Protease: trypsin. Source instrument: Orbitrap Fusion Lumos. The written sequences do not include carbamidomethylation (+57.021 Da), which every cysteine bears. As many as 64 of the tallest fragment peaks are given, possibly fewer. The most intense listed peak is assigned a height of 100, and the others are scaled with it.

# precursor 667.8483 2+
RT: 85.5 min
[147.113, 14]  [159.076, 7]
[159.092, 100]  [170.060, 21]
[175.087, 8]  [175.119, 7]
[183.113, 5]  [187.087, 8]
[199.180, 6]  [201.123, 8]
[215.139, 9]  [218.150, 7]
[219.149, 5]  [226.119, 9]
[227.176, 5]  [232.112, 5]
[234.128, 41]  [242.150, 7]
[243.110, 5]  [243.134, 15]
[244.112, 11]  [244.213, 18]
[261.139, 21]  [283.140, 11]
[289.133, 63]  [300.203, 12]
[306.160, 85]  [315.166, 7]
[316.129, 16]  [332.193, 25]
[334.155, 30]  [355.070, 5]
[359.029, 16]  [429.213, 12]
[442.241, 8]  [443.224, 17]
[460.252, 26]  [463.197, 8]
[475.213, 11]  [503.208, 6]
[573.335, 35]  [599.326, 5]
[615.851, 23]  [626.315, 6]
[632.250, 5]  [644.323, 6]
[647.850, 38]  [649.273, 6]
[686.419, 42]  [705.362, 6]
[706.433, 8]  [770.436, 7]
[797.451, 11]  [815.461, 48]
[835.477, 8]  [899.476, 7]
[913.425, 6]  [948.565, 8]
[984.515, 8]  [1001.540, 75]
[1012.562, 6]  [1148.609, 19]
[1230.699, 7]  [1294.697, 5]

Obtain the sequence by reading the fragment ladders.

The neutral mass calculated from the precursor m/z 667.8483 and charge 2+ is 1333.682 Da.

y ladder, starting at 19.018 for water plus a proton, read from the C-terminus:
y1 147.113: +128.095 = K
y2 218.150: +71.037 = A
y3 332.193: +114.043 = N
y4 460.252: +128.059 = Q
y5 573.335: +113.083 = L/I
y6 686.419: +113.084 = L/I
y7 815.461: +129.042 = E
y8 1001.540: +186.079 = W
y9 1148.609: +147.069 = F
From the end of the y ladder to the whole peptide (MH+): 186.08 = W

b series, N-terminal residue first, counted from a proton (1.007):
b2 334.155: +333.148 = a gap that could be F + W
b4 649.273: +315.118 = a gap that could be E + W

Match = WFWELLQNAK, mass (calc.) = 1333.682 Da. The masses do not tell L from I, so that choice is not read from the ladders.

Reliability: 99%
Peaks accounted for:
ion	m/z
immonium W	159.092
a2	306.160
y8	1001.540
y7	815.461
y6	686.419
y5	573.335
b2	334.155
y4	460.252
y3	332.193
y9	1148.609
y4-NH3	443.224
internal-WE	316.129
internal-EL	243.134
y1	147.113
internal-WEL	429.213
y7-H2O	797.451
internal-EL-CO	215.139
internal-FWE	463.197
y8-NH3	984.515
y4-H2O	442.241
y2-NH3	201.123
y3-NH3	315.166
internal-LQ	242.150
y2	218.150
internal-LL-CO	199.180
b4	649.273
internal-QN	243.110
internal-LL	227.176
Another precursor seems to contribute: SALETAAYLLEVDPGQLEHVM[Oxidation]LVR, 4+, precursor 668.35. Ions: b2 159.076, y1 175.119, b7 644.323, y6 770.436, y7 899.476, y8 1012.562, y11 1294.697